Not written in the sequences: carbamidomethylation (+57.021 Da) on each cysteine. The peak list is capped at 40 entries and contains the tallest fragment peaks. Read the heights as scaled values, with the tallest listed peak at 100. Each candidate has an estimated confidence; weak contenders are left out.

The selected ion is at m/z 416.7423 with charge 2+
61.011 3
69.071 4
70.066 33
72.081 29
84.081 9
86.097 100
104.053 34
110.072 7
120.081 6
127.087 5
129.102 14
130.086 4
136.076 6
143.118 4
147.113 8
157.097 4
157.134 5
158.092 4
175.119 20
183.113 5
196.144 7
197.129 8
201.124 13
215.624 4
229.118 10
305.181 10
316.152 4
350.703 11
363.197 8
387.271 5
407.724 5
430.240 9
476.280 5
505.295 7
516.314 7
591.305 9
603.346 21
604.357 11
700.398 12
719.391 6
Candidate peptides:
- IDVTVSAK (almost certain)
Elemental formula: C36H65N9O13; Intensity explained: 45%; Bonds covered: 5 of 7
Peak labels:
61.011 3 unknown
69.071 4 unknown
70.066 33 unknown
72.081 29 V immonium
84.081 9 K-17 immonium
86.097 100 L/I immonium
104.053 34 unknown
110.072 7 unknown
120.081 6 unknown
127.087 5 unknown
129.102 14 y1-18
130.086 4 y1-17
136.076 6 unknown
143.118 4 unknown
147.113 8 y1
157.097 4 unknown
157.134 5 unknown
158.092 4 unknown
175.119 20 unknown
183.113 5 unknown
196.144 7 unknown
197.129 8 unknown
201.124 13 a2
215.624 4 unknown
229.118 10 b2
305.181 10 y3
316.152 4 internal-DVT
350.703 11 unknown
363.197 8 unknown
387.271 5 unknown
407.724 5 unknown
430.240 9 unknown
476.280 5 unknown
505.295 7 y5
516.314 7 unknown
591.305 9 unknown
603.346 21 unknown
604.357 11 unknown
700.398 12 unknown
719.391 6 y7

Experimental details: Species sampled: Dreissena polymorpha. The digestion used trypsin. Acquired on Q Exactive.